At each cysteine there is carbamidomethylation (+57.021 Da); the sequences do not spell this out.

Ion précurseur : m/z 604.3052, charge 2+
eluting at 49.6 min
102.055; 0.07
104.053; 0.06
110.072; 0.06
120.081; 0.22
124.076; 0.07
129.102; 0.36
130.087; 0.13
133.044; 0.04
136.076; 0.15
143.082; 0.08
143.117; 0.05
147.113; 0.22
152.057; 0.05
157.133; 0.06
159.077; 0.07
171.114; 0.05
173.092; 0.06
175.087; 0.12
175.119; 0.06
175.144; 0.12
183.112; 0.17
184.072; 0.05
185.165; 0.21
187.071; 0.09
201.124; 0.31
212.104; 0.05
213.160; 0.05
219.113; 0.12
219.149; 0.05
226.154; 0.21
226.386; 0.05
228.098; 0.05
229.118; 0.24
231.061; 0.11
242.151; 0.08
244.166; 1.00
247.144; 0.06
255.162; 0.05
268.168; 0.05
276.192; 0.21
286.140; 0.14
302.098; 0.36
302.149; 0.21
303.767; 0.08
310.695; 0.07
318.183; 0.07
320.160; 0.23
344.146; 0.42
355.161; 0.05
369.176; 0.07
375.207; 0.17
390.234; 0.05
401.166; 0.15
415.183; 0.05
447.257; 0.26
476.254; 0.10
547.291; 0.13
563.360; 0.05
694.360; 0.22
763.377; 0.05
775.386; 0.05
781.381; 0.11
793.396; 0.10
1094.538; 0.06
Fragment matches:
- 147.113: y1 +K
- 244.166: y2 +P
- 375.207: y3 +M
- 476.254: y4 +T
- 547.291: y5 +A
- 694.360: y6 +F
- 229.118: b2 +ID
- 344.146: b3 +D
- 415.183: b4 +A
- 129.102: y1-18
- 130.087: y1-17
- 226.154: y2-18
- 201.124: a2
- 286.140: internal-DAV
- 302.098: internal-DDA
- 302.149: internal-FAT-18
- 318.183: internal-AVF
- 320.160: internal-FAT
- 401.166: internal-DDAV
- 104.053: imm M
- 120.081: imm F
Interpretation: IDDAVFATMPK, 0.99
Elemental formula: C54H86N12O17S
Precursor mass error: +0.3 ppm
Cleavages seen: 9 of 10
Measured neutral mass: 1206.596 Da

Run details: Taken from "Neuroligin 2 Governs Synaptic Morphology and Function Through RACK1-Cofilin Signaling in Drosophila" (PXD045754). The analysed material came from Drosophila melanogaster. Experimental condition: extract: affinity pull-down. Digestion enzyme: trypsin. The peptide ions were fragmented by HCD; the mass spectrometer was Q Exactive.